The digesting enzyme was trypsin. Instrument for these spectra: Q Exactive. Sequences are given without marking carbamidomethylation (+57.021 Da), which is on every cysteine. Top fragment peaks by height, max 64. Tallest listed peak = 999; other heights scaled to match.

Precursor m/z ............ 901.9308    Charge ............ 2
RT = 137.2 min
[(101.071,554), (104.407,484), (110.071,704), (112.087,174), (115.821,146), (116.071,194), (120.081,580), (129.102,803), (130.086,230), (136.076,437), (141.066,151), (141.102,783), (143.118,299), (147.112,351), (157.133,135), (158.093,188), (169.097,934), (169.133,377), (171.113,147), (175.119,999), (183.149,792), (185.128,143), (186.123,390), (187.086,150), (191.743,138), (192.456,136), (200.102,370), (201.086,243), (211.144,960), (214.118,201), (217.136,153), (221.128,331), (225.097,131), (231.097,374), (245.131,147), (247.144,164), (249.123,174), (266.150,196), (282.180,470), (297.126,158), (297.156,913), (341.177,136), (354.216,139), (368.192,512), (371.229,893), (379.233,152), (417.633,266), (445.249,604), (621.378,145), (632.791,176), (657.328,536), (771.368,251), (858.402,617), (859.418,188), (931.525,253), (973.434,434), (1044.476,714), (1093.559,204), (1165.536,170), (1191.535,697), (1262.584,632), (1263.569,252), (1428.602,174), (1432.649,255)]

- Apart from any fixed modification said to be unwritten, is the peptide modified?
  No, there is none to report.

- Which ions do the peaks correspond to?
  immonium Q (101.071), immonium R-NH3 (112.087), immonium F (120.081), y1-NH3 (158.093), y1 (175.119), a2 (217.136), b2 (245.131), internal PAQ (297.156), internal PAQA (368.192), y4 (445.249), y6 (657.328), y7 (771.368), y8 (858.402), y9 (973.434), y10 (1044.476), y11 (1191.535), y12 (1262.584)

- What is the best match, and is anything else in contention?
  LMPAQAFADSNPDAQAR
How sure: 99%
Other possibilities: none found